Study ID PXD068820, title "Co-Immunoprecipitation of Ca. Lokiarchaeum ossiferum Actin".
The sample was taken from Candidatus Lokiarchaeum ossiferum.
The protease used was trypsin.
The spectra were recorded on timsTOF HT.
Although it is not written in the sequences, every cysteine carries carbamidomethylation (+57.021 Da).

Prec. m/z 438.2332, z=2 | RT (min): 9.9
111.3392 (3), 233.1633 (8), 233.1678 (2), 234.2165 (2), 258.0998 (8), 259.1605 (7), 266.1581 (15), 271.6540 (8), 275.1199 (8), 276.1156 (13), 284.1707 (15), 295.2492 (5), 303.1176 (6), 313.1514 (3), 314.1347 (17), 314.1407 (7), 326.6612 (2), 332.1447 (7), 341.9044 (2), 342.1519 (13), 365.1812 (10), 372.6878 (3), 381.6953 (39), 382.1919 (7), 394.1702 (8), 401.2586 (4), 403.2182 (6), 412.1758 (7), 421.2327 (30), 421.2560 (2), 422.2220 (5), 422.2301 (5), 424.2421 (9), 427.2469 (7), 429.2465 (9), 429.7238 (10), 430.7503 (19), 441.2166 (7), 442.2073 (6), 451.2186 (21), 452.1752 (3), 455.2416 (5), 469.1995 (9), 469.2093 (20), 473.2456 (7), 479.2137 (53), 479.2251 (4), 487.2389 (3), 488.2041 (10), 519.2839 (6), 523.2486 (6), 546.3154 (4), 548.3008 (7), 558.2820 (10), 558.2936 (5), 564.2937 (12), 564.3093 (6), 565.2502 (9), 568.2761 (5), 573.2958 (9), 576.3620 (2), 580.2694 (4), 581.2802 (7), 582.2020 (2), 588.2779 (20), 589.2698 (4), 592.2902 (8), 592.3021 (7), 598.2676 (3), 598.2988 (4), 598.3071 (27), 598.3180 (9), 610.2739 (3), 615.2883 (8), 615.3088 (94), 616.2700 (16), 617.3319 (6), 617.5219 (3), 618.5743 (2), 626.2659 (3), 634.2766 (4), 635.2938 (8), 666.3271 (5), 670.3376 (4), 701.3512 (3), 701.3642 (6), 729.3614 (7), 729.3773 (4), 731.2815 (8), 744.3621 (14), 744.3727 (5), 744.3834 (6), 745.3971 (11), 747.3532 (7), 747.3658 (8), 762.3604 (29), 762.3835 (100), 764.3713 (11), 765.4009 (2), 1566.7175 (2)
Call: IFGHHHK (confident)
Mods: none | Formula: C41H58N14O8 | Monoisotopic mass: 874.4562 Da | Precursor error: -5.0 ppm | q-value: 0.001 | Organism: Candidatus Lokiarchaeum | Neutral mass: 874.452 Da
Ion assignments: 762.3835 (y6), 615.3088 (y5), 479.2137 (FGHH internal), 381.6953 (y6^2+), 421.2327 (y3), 469.2093 (GHHH internal), 284.1707 (y2), 429.7238 (prec-17^2+), 365.1812 (b6^2+), 233.1633 (a2), 427.2469 (a4), 729.3614 (b6), 592.3021 (b5), 701.3642 (a6), 564.3093 (a5), 558.2936 (y4), 455.2416 (b4)